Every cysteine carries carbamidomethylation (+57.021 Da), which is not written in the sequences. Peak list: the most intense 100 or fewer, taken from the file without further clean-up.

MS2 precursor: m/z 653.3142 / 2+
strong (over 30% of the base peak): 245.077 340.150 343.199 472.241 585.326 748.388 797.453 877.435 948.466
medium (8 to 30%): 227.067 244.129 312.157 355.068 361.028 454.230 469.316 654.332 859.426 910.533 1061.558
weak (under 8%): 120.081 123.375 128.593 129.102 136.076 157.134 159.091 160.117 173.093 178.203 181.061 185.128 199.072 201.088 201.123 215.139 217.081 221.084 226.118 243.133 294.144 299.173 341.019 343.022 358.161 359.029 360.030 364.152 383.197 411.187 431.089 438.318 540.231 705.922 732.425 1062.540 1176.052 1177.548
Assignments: 244.129 -> y2, 343.199 -> y3, 472.241 -> y4, 585.326 -> y5, 748.388 -> y6, 877.435 -> y7, 948.466 -> y8, 1061.558 -> y9, 245.077 -> b2, 358.161 -> b3, 129.102 -> y1-H2O, 226.118 -> y2-H2O, 454.230 -> y4-H2O, 859.426 -> y7-H2O, 227.067 -> b2-H2O, 340.150 -> b3-H2O, 411.187 -> b4-H2O, 540.231 -> b5-H2O, 217.081 -> a2, 157.134 -> internal-LA-CO, 173.093 -> internal-AE-CO, 185.128 -> internal-LA, 201.088 -> internal-AE, 215.139 -> internal-LE-CO, 243.133 -> internal-LE, 364.152 -> internal-AEY, 136.076 -> imm. Y
Best candidate: EDLAEYLEVN(-nh3)K, leaning, 75%
Neutral mass: 1304.614 Da

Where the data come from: The study's record names Spodoptera frugiperda and Trichoplusia ni. Sample conditions: strain: High Five; material: cells; extract: tryptic peptides, high pH reversed-phase prefractionated; method: MaxQuant Andromeda peak list, HCD FTMS. Proteolytic enzyme: trypsin. The software merged each recognised isotope cluster into one peak at charge 1.